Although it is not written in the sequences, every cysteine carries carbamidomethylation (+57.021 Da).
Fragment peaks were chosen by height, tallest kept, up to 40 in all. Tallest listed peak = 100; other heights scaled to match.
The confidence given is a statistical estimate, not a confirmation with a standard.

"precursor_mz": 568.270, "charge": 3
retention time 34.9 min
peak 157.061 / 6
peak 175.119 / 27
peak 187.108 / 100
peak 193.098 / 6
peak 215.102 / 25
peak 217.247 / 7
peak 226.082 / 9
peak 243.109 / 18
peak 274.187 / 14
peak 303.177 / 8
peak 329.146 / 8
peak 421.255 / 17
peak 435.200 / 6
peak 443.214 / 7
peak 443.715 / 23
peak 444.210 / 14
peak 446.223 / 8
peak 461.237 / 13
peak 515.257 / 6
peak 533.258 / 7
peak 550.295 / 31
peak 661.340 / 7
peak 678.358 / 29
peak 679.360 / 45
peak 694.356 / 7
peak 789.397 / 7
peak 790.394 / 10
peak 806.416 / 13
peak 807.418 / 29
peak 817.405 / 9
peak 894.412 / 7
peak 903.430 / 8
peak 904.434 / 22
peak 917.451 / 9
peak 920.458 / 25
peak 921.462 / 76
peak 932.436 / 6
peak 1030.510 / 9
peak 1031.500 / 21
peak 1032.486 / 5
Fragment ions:
m/z 446.223: y4
m/z 533.258: y5
m/z 215.102: y4-NH3(2+)
Best candidate: SDPYHTTTGPLSPSKD - 0.60
Measured neutral mass: 1701.788 Da

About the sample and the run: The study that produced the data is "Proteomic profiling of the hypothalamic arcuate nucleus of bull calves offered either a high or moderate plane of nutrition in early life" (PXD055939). Organism(s): Bos taurus. Conditions of this sample: material: hypothalamic arcuate nucleus. Enzyme used for proteolysis: trypsin. Fragmentation: HCD; instrument: Q Exactive HF.